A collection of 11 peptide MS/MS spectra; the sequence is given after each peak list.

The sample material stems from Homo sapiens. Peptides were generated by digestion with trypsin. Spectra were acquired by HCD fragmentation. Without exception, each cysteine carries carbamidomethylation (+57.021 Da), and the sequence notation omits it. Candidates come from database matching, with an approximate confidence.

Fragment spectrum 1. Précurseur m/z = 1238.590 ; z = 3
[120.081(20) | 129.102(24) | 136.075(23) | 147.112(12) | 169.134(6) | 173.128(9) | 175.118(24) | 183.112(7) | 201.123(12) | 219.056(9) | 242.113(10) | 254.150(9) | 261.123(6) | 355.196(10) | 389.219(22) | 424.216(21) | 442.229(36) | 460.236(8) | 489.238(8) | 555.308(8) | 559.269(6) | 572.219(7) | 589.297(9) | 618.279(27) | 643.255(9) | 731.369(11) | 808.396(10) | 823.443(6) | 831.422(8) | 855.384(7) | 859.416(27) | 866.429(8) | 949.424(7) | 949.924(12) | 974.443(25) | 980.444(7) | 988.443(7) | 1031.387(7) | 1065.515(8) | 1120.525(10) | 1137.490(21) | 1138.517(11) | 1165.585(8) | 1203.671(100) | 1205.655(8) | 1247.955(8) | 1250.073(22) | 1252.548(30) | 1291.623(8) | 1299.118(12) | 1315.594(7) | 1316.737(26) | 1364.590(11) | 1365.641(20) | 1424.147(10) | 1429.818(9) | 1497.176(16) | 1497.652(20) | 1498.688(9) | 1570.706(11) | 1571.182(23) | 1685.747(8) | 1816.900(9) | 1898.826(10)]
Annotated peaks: 120.081 F immonium, 136.075 Y immonium, 173.128 a2, 175.118 y1, 183.112 b2-H2O, 201.123 b2, 254.150 b3-H2O, 355.196 b4-H2O, 442.229 b5-H2O, 460.236 b5, 489.238 y4, 555.308 b6-H2O, 618.279 y5, 731.369 y6, 859.416 y7, 949.424 y16^2+, 949.924 y16^2+ 13C, 974.443 y8, 1065.515 b10-H2O, 1137.490 y9, 1250.073 y21^2+, 1315.594 y22^2+, 1497.176 y25^2+, 1570.706 y26^2+, 1685.747 y14
Top candidate: ISATSIFFESMPYKVNPDTGYINYDQLEENAR with an M+1 precursor - fairly high, 90%
PTMs: none
Calculated monoisotopic mass: 3711.7403 Da
Protein match: Serine hydroxymethyltransferase, cytosolic (SHMT1, P34896)
Taxon: Homo sapiens

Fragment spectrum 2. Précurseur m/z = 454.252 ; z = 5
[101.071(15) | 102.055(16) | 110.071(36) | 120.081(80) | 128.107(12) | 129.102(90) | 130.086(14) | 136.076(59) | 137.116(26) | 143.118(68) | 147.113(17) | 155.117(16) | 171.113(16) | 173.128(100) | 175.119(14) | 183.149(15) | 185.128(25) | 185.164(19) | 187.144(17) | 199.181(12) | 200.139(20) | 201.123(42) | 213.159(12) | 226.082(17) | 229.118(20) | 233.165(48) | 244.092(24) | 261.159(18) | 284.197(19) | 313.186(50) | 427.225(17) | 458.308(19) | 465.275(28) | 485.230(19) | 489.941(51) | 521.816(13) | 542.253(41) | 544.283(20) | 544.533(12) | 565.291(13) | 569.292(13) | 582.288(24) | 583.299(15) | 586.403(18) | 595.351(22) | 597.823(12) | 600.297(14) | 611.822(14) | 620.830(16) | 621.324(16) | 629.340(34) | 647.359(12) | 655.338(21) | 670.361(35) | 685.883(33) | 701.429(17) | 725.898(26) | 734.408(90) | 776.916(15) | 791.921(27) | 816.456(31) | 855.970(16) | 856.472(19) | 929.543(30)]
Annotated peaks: 102.055 E immonium, 120.081 F immonium, 129.102 y1-H2O, 130.086 y1-NH3, 147.113 y1, 173.128 a2, 201.123 b2, 489.941 y11^3+, 620.830 y9-NH3^2+, 629.340 y9^2+, 685.883 y10^2+, 725.898 y11-NH3^2+, 734.408 y11^2+, 791.921 y12^2+, 855.970 y13^2+, 856.472 y13^2+ 13C
Top candidate: TVENIKDPLFRFFEREVK - fairly high, 90%
PTMs: none
Calculated monoisotopic mass: 2266.2110 Da
Protein match: Cytoplasmic dynein 1 heavy chain 1 (DYNC1H1, Q14204)
Taxon: Homo sapiens

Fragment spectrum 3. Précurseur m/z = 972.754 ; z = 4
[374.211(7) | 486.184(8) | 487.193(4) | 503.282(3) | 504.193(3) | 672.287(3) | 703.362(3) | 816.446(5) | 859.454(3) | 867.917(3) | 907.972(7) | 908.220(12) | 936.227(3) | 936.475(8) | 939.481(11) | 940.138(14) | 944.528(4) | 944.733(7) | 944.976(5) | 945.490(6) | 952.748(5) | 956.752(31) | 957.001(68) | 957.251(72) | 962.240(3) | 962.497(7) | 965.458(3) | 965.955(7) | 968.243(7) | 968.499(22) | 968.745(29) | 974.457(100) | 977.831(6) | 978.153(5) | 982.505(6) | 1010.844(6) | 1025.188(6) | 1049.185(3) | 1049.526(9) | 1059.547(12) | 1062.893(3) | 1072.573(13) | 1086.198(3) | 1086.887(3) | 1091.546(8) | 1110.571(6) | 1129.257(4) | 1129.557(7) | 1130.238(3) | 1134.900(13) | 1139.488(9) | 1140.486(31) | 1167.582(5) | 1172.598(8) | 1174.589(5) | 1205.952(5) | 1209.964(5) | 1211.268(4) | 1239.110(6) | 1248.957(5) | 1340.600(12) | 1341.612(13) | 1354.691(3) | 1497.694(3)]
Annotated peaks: 374.211 b3, 503.282 y4, 703.362 y6, 816.446 y7, 859.454 b7, 936.475 b26^3+, 939.481 y26^3+, 956.752 precursor-CH4SO^4+, 957.001 precursor-CH4SO^4+ 13C, 957.251 precursor-CH4SO^4+ 13C2, 968.243 precursor-H2O^4+, 968.499 precursor-NH3^4+, 968.745 precursor-NH3^4+ 13C, 982.505 y17^2+, 1059.547 y19^2+, 1072.573 b9, 1091.546 y30^3+, 1129.257 b31^3+, 1174.589 y21^2+, 1209.964 y33^3+, 1239.110 y22^2+
Top candidate: LM[Oxidation]LLEKDVNPGGKEETPGQRPAVTETHQLAELNEK - fairly high, 90%
PTMs: oxidation on M2
Calculated monoisotopic mass: 3886.9735 Da
Protein match: Serine/arginine repetitive matrix protein 2 (SRRM2, Q9UQ35)
Taxon: Homo sapiens

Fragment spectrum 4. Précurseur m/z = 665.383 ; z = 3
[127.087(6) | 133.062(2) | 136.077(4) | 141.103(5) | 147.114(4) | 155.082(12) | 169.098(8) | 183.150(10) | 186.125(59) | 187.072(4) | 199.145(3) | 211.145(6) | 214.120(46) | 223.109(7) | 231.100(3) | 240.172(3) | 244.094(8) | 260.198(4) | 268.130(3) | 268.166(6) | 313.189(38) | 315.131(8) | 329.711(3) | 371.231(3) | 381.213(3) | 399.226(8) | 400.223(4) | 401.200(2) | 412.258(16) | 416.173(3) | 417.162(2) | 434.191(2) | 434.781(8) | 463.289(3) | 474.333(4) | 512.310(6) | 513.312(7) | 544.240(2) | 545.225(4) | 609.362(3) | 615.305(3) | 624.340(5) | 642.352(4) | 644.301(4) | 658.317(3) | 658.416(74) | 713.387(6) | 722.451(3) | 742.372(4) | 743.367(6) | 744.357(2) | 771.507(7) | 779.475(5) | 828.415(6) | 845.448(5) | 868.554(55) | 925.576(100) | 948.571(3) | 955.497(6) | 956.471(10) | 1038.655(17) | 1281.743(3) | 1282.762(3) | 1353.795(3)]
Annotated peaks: 127.087 int. GP-CO, 147.114 y1, 155.082 int. GP, 183.150 int. PL-CO, 186.125 a2, 187.072 int. AD, 199.145 int. VV, 211.145 int. PL, 214.120 b2, 231.100 int. TQ[Deamidated], 244.094 int. DQ, 260.198 y2, 268.166 int. IGP, 313.189 b3, 315.131 int. ADQ, 329.711 y6^2+, 399.226 int. LPST, 412.258 b4, 417.162 int. TQ[Deamidated]AD, 434.781 y8^2+, 463.289 y9^2+, 474.333 y4, 512.310 int. PSTLI, 609.362 int. PLPSTL, 624.340 b6-H2O, 642.352 b6, 658.416 y6, 713.387 b7, 771.507 y7, 828.415 b8, 868.554 y8, 925.576 y9, 956.471 b9, 1038.655 y10, 1281.743 y12
Top candidate: NVVVTQ[Deamidated]ADQIGPLPSTLIK - high, 99%
PTMs: deamidation on Q6
Calculated monoisotopic mass: 1993.1096 Da
Protein match: Thioredoxin domain-containing protein 15 (TXNDC15, Q96J42)
Taxon: Homo sapiens

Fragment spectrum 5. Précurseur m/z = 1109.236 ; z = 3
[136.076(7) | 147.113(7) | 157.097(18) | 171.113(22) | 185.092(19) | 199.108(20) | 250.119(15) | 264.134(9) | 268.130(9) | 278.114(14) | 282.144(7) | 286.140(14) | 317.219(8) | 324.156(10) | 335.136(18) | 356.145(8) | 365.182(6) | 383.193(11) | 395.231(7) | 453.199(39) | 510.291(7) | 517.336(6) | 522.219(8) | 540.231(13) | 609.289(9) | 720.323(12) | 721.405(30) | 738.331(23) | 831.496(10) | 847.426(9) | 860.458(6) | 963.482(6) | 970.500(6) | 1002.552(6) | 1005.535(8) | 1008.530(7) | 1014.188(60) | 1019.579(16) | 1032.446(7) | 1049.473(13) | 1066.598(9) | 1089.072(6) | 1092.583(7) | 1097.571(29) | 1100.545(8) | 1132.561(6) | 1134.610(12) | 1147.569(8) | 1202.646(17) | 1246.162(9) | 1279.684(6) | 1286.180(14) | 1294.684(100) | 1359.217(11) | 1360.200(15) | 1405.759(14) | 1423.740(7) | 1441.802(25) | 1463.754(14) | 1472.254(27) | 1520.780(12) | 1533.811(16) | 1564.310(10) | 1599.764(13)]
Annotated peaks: 157.097 int. PS-CO, 171.113 a2, 185.092 int. PS, 199.108 b2, 264.134 int. PSP-H2O, 268.130 b3-H2O, 282.144 int. PSP, 286.140 b3, 324.156 int. PPE, 356.145 int. PEE, 365.182 b4-H2O, 383.193 b4, 395.231 int. PSPL, 453.199 int. PPEE, 510.291 y10^2+, 540.231 int. PEEPS, 609.289 b6, 720.323 b7-H2O, 721.405 y14^2+, 738.331 b7, 1002.552 y10-NH3, 1005.535 y20^2+, 1014.188 y30^3+, 1019.579 y10, 1097.571 y22^2+, 1132.561 b11, 1202.646 y24^2+, 1246.162 y25^2+, 1286.180 y26-NH3^2+, 1294.684 y26^2+, 1359.217 y27^2+, 1423.740 y28^2+, 1441.802 y14, 1463.754 y29-NH3^2+, 1472.254 y29^2+, 1520.780 y30^2+, 1564.310 y31^2+
Top candidate: TPSPPEEPSPLPSPTASPN[Deamidated]HTLAPASPAPARPR - fairly high, 90%
PTMs: deamidation on N19
Calculated monoisotopic mass: 3324.6739 Da
Protein match: Amphiphysin (AMPH, P49418)
Taxon: Homo sapiens

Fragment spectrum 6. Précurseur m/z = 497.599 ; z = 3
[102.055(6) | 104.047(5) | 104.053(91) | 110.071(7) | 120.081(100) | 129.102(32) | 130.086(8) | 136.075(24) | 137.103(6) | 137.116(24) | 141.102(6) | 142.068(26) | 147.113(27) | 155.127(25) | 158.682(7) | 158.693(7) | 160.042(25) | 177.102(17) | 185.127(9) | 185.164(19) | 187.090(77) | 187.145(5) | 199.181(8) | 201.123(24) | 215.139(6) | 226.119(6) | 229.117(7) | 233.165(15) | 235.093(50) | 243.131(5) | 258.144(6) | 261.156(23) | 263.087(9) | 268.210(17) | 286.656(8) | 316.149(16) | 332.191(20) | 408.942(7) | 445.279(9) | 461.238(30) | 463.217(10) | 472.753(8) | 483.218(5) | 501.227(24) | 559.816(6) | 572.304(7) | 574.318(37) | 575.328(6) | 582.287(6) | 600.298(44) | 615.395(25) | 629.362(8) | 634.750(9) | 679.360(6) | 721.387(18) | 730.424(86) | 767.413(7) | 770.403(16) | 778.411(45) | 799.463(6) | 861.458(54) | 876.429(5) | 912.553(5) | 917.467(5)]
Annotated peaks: 102.055 E immonium, 120.081 F immonium, 129.102 y1-H2O, 130.086 y1-NH3, 147.113 y1, 258.144 b2, 261.156 y2, 332.191 y3, 461.238 y4, 483.218 b4-H2O, 501.227 b4, 572.304 a5, 574.318 y5, 582.287 b5-H2O, 600.298 b5, 721.387 y6, 770.403 b7, 778.411 y7, 917.467 b8
Top candidate: KQ[Deamidated]QDVLGFLEANK - fairly high, 90%; or KQQ[Deamidated]DVLGFLEANK - very low, 5%
Positional isomers that this scan does not fully resolve.
PTMs: deamidation on Q2
Calculated monoisotopic mass: 1489.7777 Da
Protein match: Adapter SH3BGRL (SH3BGRL, O75368)
Taxon: Homo sapiens

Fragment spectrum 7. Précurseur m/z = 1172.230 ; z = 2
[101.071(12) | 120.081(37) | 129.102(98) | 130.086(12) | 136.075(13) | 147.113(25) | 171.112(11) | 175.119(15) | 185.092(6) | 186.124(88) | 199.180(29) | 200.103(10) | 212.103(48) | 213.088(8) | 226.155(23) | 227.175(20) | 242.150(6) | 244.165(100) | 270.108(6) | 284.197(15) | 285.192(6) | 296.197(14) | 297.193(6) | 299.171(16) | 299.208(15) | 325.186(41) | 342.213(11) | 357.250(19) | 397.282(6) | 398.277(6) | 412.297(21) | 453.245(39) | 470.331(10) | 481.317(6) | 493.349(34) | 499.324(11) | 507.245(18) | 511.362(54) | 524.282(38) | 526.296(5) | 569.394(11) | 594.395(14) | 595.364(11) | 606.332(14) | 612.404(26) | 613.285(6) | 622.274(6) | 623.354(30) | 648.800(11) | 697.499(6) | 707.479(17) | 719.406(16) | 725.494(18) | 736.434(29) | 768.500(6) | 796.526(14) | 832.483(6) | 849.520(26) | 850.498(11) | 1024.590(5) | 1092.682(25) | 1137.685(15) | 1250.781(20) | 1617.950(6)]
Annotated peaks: 101.071 Q immonium, 129.102 y1-H2O, 130.086 y1-NH3, 147.113 y1, 199.180 a2, 226.155 y2-H2O, 227.175 b2, 244.165 y2, 284.197 b3, 285.192 int. GKV, 299.171 int. QAV, 299.208 int. LGK, 325.186 int. LPN, 357.250 y3, 397.282 int. AVLL, 398.277 int. LGKV, 412.297 b4, 453.245 int. PNIQ, 470.331 y4, 493.349 b5-H2O, 511.362 b5, 524.282 int. PNIQA, 569.394 y5, 594.395 b6-H2O, 612.404 b6, 623.354 int. PNIQAV, 697.499 a7, 707.479 b7-H2O, 725.494 b7, 768.500 y7, 796.526 b8, 1092.682 y10, 1137.685 b12, 1250.781 b13, 1617.950 y16
Top candidate: LLGKVTIAQGGVLPNIQAVLLPK with an M+1 precursor - fairly high, 90%
PTMs: none
Calculated monoisotopic mass: 2341.4461 Da

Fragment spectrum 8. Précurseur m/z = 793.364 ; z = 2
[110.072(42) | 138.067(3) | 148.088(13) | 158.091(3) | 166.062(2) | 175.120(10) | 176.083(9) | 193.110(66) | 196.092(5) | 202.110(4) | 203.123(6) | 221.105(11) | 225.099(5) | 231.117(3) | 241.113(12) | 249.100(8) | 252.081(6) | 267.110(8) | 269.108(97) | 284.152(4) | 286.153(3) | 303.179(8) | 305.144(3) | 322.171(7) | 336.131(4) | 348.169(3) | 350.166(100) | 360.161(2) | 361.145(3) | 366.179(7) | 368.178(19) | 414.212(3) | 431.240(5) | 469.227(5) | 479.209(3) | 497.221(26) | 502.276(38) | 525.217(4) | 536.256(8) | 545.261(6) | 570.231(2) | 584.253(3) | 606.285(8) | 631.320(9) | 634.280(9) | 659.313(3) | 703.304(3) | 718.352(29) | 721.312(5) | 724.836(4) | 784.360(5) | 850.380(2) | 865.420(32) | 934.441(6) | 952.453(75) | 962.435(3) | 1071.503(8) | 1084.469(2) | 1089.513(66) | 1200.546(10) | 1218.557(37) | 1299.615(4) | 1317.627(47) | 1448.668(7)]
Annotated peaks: 110.072 H immonium, 158.091 y1-NH3, 175.120 y1, 203.123 int. MV-CO, 225.099 int. HS, 231.117 int. MV, 241.113 a2, 249.100 int. EH-H2O, 267.110 int. EH, 269.108 b2, 286.153 y3-NH3, 303.179 y3, 348.169 int. VEH-H2O, 350.166 b3-H2O, 360.161 int. MVE, 366.179 int. VEH, 368.178 b3, 414.212 y4-NH3, 431.240 y4, 469.227 a4, 479.209 b4-H2O, 497.221 b4, 502.276 y5, 536.256 y10-H2O^2+, 545.261 y10^2+, 606.285 a5, 631.320 y6, 634.280 b5, 659.313 y12^2+, 703.304 b6-H2O, 718.352 y7, 721.312 b6, 724.836 y13^2+, 784.360 precursor-H2O^2+, 865.420 y8, 934.441 y9-H2O, 952.453 y9, 1071.503 y10-H2O, 1089.513 y10, 1200.546 y11-H2O, 1218.557 y11, 1299.615 y12-H2O, 1317.627 y12, 1448.668 y13
Top candidate: HMVEHSFSEAQGAR - high, 99%
PTMs: none
Calculated monoisotopic mass: 1584.7103 Da
Protein match: Matrilin-4 (MATN4, O95460)
Taxon: Homo sapiens

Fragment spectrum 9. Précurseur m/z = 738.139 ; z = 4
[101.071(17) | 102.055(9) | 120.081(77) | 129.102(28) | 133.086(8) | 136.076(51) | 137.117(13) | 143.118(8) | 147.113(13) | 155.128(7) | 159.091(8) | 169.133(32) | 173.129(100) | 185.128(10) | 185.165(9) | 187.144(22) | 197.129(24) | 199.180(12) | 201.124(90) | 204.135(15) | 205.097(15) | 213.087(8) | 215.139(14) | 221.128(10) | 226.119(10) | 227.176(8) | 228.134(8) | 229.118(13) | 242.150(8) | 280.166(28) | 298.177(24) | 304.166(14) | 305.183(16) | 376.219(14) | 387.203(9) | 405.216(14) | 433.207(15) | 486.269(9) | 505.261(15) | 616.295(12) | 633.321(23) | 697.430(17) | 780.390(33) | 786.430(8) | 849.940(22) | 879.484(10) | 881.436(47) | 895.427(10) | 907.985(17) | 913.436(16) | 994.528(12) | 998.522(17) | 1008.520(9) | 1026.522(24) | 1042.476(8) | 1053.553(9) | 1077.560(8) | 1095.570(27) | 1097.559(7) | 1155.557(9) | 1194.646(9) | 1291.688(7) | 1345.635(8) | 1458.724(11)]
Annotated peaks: 101.071 Q immonium, 102.055 E immonium, 120.081 F immonium, 129.102 y1-H2O, 147.113 y1, 169.133 int. PV-CO, 173.129 a2, 187.144 int. LT-CO, 197.129 int. PV, 201.124 b2, 204.135 y2, 205.097 int. FG, 213.087 int. PD, 215.139 int. LT, 229.118 int. VE, 280.166 int. SIP-H2O, 298.177 int. SIP, 304.166 int. VFG, 305.183 y3, 376.219 y4, 387.203 b4-H2O, 405.216 b4, 433.207 int. FGVE, 486.269 b5-H2O, 505.261 y5, 616.295 y6-NH3, 633.321 b6, 780.390 y7, 881.436 y8, 994.528 y9, 1077.560 y10-H2O, 1095.570 y10, 1194.646 y11, 1291.688 y12, 1458.724 b14
Top candidate: TVFGVEPDLTREGGSIPVTLTFQEATGK - high, 99%
PTMs: none
Calculated monoisotopic mass: 2948.5131 Da
Protein match: Cytosolic non-specific dipeptidase (CNDP2, Q96KP4)
Taxon: Homo sapiens

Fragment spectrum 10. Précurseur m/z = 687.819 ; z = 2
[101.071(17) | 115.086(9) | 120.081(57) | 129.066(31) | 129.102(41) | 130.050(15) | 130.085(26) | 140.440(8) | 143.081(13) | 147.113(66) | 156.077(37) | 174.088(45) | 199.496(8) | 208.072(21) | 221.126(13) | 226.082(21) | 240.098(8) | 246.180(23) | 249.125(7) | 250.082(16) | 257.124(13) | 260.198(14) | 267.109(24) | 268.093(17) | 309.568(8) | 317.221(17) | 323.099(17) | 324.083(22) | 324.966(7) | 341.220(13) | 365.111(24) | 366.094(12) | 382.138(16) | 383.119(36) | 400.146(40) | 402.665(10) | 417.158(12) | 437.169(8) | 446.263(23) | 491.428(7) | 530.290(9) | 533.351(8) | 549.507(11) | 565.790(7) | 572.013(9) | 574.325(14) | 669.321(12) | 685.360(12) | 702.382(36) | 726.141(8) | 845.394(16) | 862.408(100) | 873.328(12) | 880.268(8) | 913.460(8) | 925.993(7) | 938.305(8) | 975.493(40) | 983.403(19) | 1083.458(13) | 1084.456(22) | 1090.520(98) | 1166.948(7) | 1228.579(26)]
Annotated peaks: 101.071 Q immonium, 129.066 a1, 129.102 y1-H2O, 130.085 y1-NH3, 147.113 y1, 246.180 y2, 257.124 a2, 267.109 b2-H2O, 268.093 b2-NH3, 317.221 y3, 382.138 b3-H2O, 383.119 b3-NH3, 400.146 b3, 417.158 int. CQQ, 446.263 y4, 574.325 y5, 685.360 y6-NH3, 702.382 y6, 845.394 y7-NH3, 862.408 y7, 975.493 y8, 1090.520 y9
Top candidate: [Acetyl]-NQDLCQQEAVK - high, 99%
PTMs: acetylation on the N-terminus
Calculated monoisotopic mass: 1373.6245 Da
Protein match: Protein disulfide-isomerase A5 (PDIA5, Q14554)
Taxon: Homo sapiens

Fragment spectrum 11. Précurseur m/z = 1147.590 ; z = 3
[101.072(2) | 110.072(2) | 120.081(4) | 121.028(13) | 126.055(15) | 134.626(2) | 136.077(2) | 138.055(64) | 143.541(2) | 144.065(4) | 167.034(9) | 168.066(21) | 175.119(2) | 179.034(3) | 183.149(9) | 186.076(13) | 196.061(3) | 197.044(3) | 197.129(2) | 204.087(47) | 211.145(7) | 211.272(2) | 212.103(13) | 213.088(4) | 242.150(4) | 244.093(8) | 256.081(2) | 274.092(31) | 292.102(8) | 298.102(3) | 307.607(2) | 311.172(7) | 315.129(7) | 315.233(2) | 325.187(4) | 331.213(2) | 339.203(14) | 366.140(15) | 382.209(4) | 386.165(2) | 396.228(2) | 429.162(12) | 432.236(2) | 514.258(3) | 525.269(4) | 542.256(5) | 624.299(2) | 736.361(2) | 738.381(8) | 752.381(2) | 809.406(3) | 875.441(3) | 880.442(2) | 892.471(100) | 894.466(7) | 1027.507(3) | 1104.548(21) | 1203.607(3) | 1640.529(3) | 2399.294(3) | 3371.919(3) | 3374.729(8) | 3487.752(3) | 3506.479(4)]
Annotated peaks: 101.072 Q immonium, 120.081 F immonium, 136.077 Y immonium, 175.119 y1, 242.150 int. VAA, 311.172 int. PNV, 315.129 int. QGE, 331.213 y3, 339.203 int. PIQ, 382.209 int. PNVA, 386.165 int. QGEA, 525.269 b5, 738.381 b7, 809.406 b8, 875.441 y8-NH3, 880.442 b9, 892.471 y8, 1027.507 b10, 1104.548 y10, 1203.607 y11
Top candidate: ALQDPNVAAFMVEPIQGEAGVVVPDPGYLMGVR with an M+1 precursor - fairly high, 90%
PTMs: none
Calculated monoisotopic mass: 3438.7316 Da
Protein match: Ornithine aminotransferase, mitochondrial (OAT, P04181)
Taxon: Homo sapiens